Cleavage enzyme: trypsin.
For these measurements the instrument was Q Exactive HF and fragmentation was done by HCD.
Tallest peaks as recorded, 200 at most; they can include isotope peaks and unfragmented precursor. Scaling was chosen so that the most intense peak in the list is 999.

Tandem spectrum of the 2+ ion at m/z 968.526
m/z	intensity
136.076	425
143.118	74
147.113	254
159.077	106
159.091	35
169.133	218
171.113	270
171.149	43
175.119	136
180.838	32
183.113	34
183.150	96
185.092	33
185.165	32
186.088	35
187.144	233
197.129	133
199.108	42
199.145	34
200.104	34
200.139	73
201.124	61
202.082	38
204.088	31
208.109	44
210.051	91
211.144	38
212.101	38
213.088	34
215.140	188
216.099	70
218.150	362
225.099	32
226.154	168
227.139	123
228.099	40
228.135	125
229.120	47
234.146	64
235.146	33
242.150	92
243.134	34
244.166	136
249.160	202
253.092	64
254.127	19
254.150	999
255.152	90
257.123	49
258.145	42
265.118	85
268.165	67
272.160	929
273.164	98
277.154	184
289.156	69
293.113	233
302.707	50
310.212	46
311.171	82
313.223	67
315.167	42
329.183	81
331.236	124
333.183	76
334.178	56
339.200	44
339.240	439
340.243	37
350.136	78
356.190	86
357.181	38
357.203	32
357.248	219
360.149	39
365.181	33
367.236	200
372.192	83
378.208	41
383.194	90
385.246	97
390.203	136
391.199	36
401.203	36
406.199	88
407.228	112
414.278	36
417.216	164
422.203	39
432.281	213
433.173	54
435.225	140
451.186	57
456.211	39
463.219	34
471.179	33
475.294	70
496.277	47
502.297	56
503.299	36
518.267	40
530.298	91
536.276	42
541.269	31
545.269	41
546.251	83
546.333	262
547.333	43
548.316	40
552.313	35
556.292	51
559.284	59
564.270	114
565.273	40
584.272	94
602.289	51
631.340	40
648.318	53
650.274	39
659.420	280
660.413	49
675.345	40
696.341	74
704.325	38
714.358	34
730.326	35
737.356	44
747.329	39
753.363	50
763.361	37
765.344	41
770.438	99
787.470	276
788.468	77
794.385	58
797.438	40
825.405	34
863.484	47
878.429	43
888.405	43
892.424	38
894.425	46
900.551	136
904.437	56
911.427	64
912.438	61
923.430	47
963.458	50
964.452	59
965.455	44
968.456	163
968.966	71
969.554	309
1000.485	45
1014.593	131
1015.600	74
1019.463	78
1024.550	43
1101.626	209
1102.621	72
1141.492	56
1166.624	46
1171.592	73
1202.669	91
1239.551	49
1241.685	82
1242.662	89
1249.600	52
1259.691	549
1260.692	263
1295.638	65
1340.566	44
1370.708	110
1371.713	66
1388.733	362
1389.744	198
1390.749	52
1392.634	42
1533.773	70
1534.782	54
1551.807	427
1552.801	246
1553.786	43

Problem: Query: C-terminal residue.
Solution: K, that is, lysine.

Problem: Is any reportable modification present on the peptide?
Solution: No reportable modification.

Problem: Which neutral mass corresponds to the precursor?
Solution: 1935.037 Da, where the mass equals 2 times (m/z − 1.00728).

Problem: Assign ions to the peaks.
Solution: Y immonium at 136.076 | a2 at 143.118 | y1 at 147.113 | internal GT at 159.077 | b2 at 171.113 | internal TI-CO at 187.144 | internal TI-H2O at 197.129 | y2-H2O at 200.139 | y2-NH3 at 201.124 | internal SN at 202.082 | internal TI at 215.140 | internal NT at 216.099 | y2 at 218.150 | internal NI at 228.135 | internal IQ at 242.150 | a3 at 244.166 | internal IY-CO at 249.160 | b3-H2O at 254.150 | b3-H2O M+1 at 255.152 | internal YE-CO at 265.118 | b3 at 272.160 | b3 M+1 at 273.164 | internal IY at 277.154 | internal YE at 293.113 | internal LNT-H2O at 311.171 | y3-H2O at 313.223 | internal SNI at 315.167 | internal LNT at 329.183 | y3 at 331.236 | internal YEG at 350.136 | internal NIQ at 356.190 | a4 at 357.248 | internal GTSN at 360.149 | b4-H2O at 367.236 | b4 at 385.246 | internal IYE at 406.199 | y4-H2O at 414.278 | y4 at 432.281 | internal GTIY at 435.225 | internal IYEG at 463.219 | b5-H2O at 530.298 | y5 at 546.333 | y5 M+1 at 547.333 | b5 at 548.316 | y6 at 659.420 | y7-NH3 at 770.438 | y7 at 787.470 | y7 M+1 at 788.468 | y8 at 900.551 | b9-H2O at 904.437 | y9 at 1014.593 | y9 M+1 at 1015.600 | b10-NH3 at 1019.463 | y10 at 1101.626 | y10 M+1 at 1102.621 | y11 at 1202.669 | y12-H2O at 1241.685 | y12-NH3 at 1242.662 | y12 at 1259.691 | y12 M+1 at 1260.692 | y13-H2O at 1370.708 | y13-H2O M+1 at 1371.713 | y13 at 1388.733 | y13 M+1 at 1389.744 | y13 M+2 at 1390.749 | y14-H2O at 1533.773 | y14-H2O M+1 at 1534.782 | y14 at 1551.807 | y14 M+1 at 1552.801

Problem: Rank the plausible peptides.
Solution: {"IGTIYEGTSNIQLNTIAK": "firm"}